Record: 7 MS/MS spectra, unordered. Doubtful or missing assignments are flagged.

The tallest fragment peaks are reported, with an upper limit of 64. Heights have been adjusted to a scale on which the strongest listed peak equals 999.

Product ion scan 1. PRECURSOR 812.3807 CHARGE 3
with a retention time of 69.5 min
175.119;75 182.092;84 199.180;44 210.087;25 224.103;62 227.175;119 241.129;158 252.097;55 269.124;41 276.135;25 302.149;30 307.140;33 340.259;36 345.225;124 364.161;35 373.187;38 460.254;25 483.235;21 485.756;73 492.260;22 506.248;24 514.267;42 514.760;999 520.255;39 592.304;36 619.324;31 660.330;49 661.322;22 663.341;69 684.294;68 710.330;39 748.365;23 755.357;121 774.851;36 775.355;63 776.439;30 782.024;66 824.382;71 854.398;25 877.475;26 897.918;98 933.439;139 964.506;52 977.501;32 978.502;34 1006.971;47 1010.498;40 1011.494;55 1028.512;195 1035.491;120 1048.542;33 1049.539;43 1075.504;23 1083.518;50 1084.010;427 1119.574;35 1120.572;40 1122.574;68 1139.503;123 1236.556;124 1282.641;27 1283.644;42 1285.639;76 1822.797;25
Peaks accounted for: 175.12 (y1 +R), 345.23 (y3 +AV), 460.25 (y4 +D), 660.33 (y6 +AE), 775.36 (y7 +D), 1028.51 (y9 +PR), 514.76 (y9^2), 710.33 (y12^2 +FED), 774.85 (y13^2 +E), 824.38 (y14^2 +V), 897.92 (y15^2 +F), 933.44 (y16^2 +A), 1006.97 (y17^2 +F), 1035.49 (y18^2 +G), 1084.01 (y19^2 +P), 755.36 (y20^3 +P), 269.12 (b2 +[Carbamidomethyl]-NP), 1010.50 (y9-18), 1011.49 (y9-17), 506.25 (y9-17^2), 1075.50 (y19-17^2), 252.10 (b2-17), 241.13 (a2), 276.14 (GFA internal), 302.15 (PGF internal), 373.19 (PGFA internal), 520.26 (PGFAF internal), 619.32 (PGFAFV internal), 684.29 (PRDAED internal)
Peptide: [Carbamidomethyl]-NPPGFAFVEFEDPRDAEDAVR (favoured)

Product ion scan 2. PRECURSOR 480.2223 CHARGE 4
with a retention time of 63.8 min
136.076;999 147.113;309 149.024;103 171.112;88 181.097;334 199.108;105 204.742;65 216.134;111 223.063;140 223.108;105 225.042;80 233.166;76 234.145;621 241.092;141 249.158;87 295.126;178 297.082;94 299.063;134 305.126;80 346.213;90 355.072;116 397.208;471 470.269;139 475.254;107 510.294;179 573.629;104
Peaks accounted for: none
Peptide: unassigned

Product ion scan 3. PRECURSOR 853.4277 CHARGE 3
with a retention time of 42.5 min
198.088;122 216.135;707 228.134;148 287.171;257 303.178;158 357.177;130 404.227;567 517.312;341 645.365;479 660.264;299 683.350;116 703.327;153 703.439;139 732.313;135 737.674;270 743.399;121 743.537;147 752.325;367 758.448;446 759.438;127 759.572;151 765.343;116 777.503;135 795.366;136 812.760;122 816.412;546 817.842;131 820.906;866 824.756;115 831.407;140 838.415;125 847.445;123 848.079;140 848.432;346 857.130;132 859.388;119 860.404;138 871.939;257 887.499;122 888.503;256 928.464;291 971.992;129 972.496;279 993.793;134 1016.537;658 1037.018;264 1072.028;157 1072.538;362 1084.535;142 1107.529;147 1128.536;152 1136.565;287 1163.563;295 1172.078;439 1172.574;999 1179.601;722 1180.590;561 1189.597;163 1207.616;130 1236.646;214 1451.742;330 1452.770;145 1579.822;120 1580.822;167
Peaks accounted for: 303.18 (y3 +AGR), 404.23 (y4 +T), 517.31 (y5 +I), 645.37 (y6 +Q), 758.45 (y7 +L), 887.50 (y8 +E), 1016.54 (y9 +E), 1179.60 (y10 +Y), 1451.74 (y12 +SK[Carbamidomethyl]), 1579.82 (y13 +Q), 871.94 (y14^2 +Y), 928.46 (y15^2 +L), 971.99 (y16^2 +S), 1072.03 (y18^2 +AE), 1136.57 (y19^2 +E), 1172.08 (y20^2 +A), 216.14 (b2 +SK), 287.17 (b3 +A), 703.33 (b7), 816.41 (b8 +L), 1107.53 (b10 +YQ), 1128.54 (b19^2), 1163.56 (y20-17^2), 972.50 (y16^2 isotope), 1072.54 (y18^2 isotope), 1172.57 (y20^2 isotope), 1580.82 (y13 isotope)
Peptide: SKAEAESLYQSK[Carbamidomethyl]YEELQITAGR (favoured)

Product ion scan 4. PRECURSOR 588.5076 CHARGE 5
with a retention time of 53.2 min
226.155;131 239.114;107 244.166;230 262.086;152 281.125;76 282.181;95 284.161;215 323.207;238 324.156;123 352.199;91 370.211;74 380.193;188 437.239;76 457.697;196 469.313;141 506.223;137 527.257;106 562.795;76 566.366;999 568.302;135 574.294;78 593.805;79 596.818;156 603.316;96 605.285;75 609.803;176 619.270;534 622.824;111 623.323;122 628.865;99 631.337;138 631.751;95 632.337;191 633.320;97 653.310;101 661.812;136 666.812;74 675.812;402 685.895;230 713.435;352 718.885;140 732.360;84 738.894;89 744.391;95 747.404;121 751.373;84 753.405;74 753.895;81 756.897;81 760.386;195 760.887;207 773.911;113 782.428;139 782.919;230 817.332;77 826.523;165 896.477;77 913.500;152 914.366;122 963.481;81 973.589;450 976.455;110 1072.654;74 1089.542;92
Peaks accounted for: 244.17 (y2 +PK), 469.31 (y4 +PK), 566.37 (y5 +P), 713.44 (y6 +F), 826.52 (y7 +I), 973.59 (y8 +F), 1072.65 (y9 +V), 685.90 (y13^2), 226.16 (y2-18), 284.16 (PSV internal), 323.21 (PPK internal), 324.16 (PPE internal), 437.24 (PPEL internal)
Peptide: STC[Carbamidomethyl]SKPTC[Carbamidomethyl]PPPELLGGPSVFIFPPKPK (probable)
Precursor error: -4.0 ppm
Bond coverage: 8 of 26

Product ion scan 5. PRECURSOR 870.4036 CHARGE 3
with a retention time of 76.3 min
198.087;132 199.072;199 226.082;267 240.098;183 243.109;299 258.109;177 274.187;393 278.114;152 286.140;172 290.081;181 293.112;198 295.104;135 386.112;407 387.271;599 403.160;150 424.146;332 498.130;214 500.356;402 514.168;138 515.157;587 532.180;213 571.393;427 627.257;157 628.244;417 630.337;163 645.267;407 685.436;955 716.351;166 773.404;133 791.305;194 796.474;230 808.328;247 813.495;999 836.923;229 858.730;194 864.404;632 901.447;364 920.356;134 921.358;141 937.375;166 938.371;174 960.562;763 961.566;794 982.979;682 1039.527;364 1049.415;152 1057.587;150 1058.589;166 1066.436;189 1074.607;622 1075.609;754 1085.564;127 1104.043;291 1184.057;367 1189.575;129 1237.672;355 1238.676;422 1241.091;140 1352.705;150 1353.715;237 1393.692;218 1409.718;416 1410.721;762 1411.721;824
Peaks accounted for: 274.19 (y2 +VR), 387.27 (y3 +I), 500.36 (y4 +L), 571.39 (y5 +A), 685.44 (y6 +N), 813.50 (y7 +Q), 960.56 (y8 +F), 243.11 (b2 +QN), 796.47 (y7-17), 226.08 (b2-17), 386.11 (b3-17), 864.40 (precursor-18^3), 961.57 (y8 isotope)
Peptide: QNC[Carbamidomethyl]DQFEKLGEY[Phospho]GFQNALIVR (favoured)

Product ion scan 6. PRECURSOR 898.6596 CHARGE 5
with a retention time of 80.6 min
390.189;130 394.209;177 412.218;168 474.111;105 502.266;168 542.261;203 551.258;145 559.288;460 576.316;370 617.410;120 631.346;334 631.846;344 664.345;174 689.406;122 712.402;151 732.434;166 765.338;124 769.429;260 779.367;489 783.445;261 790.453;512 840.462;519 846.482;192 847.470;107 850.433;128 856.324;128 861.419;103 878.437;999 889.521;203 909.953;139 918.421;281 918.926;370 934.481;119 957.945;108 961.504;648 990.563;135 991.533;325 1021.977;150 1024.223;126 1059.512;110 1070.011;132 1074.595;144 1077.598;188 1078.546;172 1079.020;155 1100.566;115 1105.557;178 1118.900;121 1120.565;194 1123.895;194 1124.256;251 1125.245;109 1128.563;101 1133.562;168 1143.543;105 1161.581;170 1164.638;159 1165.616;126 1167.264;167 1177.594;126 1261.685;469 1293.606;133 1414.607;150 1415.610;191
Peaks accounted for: 617.41 (y5), 732.43 (y6 +D), 846.48 (y7 +N), 961.50 (y8 +D), 1074.60 (y9 +L), 861.42 (y15^2), 909.95 (y16^2 +P), 1123.90 (y30^3), 551.26 (b5), 664.35 (b6 +I), 779.37 (b7 +D), 390.19 (b7^2), 878.44 (b8 +V), 991.53 (b9 +L), 1120.57 (b10 +E), 1177.59 (b11 +G), 1105.56 (b30^3), 1133.56 (y20-17^2)
Peptide: LGEHNIDVLEGNE[Methyl]QFINAAKIITHPNFNGNTLDNDIMLIK (outside chance) or LGEHNIDVLEGNEQFINAAK[Methyl]IITHPNFNGNTLDNDIMLIK (outside chance)
Same sequence; the site is what is uncertain.

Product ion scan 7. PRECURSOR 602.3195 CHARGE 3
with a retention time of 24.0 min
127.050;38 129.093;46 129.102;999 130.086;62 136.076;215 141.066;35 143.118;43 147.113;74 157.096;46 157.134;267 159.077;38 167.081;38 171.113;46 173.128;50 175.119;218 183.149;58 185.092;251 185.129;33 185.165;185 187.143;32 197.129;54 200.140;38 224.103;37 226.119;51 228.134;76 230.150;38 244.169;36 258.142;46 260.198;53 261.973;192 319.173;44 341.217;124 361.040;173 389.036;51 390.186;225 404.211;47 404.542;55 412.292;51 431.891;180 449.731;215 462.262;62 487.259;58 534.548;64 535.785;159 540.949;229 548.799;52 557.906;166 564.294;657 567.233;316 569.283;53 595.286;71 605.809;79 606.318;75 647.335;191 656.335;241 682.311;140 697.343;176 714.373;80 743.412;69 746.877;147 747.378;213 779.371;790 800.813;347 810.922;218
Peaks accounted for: 175.12 (y1 +R), 319.17 (y3 +SG), 595.29 (y5 +FE), 682.31 (y6 +S), 779.37 (y7 +P), 390.19 (y7^2), 697.34 (y12^2), 746.88 (y13^2 +V), 810.92 (y14^2 +K), 540.95 (y14^3), 185.13 (b2 +AI), 412.29 (b4 +KV), 157.13 (a2), 747.38 (y13^2 isotope)
Peptide: AIKVEQATK[Carbamidomethyl]PSFESGR (outside chance) or AIKVE[Carbamidomethyl]QATKPSFESGR (outside chance)
Same sequence; the site is what is uncertain.

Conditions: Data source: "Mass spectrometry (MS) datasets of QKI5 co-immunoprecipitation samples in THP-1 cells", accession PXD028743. Organism: Homo sapiens. Sample conditions: strain: THP-1; material: nuclear lysate; treatment: anti-QKI5 immunoprecipitation. The enzyme used for digestion was trypsin. Tandem mass spectra were obtained on Q Exactive by means of HCD fragmentation.